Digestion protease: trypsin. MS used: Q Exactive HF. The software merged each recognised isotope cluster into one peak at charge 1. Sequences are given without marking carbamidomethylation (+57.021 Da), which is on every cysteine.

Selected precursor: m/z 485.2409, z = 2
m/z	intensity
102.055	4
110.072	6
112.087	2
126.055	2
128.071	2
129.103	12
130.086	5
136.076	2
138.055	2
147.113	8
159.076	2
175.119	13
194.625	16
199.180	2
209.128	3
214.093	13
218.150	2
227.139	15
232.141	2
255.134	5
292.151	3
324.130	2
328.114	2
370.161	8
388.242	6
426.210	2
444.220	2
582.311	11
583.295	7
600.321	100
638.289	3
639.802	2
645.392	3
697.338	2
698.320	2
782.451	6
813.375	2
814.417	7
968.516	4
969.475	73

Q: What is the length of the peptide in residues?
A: Length: 8 residues.

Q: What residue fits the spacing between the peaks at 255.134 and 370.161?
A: The gap is 115.027, which matches aspartate (D), residue mass 115.027.

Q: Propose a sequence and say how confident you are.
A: [Delta:H(2)C(2)]-EVDPDGRR
Confidence: 0.85
Lower-ranked matches: none

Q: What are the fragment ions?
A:
imm E 102.06
imm R-17 112.09
a1 128.07
y1 175.12
a2 227.14
b2 255.13
y5-17^2+ 292.15
int DPD 328.11
b3 370.16
y3 388.24
int PDGR 426.21
y5-18 582.31
y5-17 583.30
y5 600.32
y6-18 697.34
y6-17 698.32
y7 814.42
prec 969.48

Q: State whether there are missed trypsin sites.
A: It contains 1, located after R7.